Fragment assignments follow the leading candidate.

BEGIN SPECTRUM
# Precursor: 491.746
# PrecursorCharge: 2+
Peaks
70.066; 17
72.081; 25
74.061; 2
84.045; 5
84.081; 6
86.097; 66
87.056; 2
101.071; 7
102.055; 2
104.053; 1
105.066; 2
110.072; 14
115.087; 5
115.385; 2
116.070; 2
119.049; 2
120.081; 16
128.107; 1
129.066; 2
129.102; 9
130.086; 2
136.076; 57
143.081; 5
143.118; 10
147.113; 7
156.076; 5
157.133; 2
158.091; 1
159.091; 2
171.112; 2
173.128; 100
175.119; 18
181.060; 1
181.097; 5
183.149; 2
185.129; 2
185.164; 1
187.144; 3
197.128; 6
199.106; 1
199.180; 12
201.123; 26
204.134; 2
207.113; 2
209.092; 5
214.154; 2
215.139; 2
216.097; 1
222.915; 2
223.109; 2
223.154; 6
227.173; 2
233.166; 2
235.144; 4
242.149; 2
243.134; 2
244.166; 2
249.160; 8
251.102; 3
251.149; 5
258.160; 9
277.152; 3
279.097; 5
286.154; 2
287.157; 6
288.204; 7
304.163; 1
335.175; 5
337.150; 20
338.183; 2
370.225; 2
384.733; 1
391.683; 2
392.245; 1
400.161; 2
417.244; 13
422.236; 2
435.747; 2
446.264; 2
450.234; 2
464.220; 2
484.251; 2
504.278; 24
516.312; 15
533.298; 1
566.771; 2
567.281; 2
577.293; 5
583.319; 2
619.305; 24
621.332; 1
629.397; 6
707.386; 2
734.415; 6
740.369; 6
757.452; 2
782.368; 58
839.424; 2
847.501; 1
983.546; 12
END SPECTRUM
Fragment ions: y1 +R (175.119); y2 +E (304.163); y3 +L (417.244); y4 +S (504.278); y5 +D (619.305); y6 +Y (782.368); b2 +SL (201.123); y1-NH3 (158.091); y2-H2O (286.154); a2 (173.128); internal LE-CO (215.139); internal LE (243.134); internal LY-CO (249.160); internal YD-CO (251.102); internal LY (277.152); internal YD (279.097); E-H2O immonium (84.045); L/I immonium (86.097); E immonium (102.055); Y immonium (136.076)
Putative peptide: SLYDSLER (prob. 0.98)
Chemical formula: C42H67N11O16 | Calculated mass: 981.4767 Da | Matched intensity: 54% | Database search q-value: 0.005 | Precursor neutral mass: 981.477 Da

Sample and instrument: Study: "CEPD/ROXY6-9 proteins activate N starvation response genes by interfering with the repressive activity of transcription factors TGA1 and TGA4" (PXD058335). The sample under study is from Arabidopsis thaliana. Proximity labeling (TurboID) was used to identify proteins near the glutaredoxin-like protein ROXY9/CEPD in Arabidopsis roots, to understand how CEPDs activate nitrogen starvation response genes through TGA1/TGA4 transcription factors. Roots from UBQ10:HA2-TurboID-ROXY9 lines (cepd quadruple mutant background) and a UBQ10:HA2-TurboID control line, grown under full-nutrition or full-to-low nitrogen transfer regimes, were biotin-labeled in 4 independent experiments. Digestion enzyme: trypsin. Instrument used: Q Exactive HF. Note that fragments of known charge are reported as if singly charged.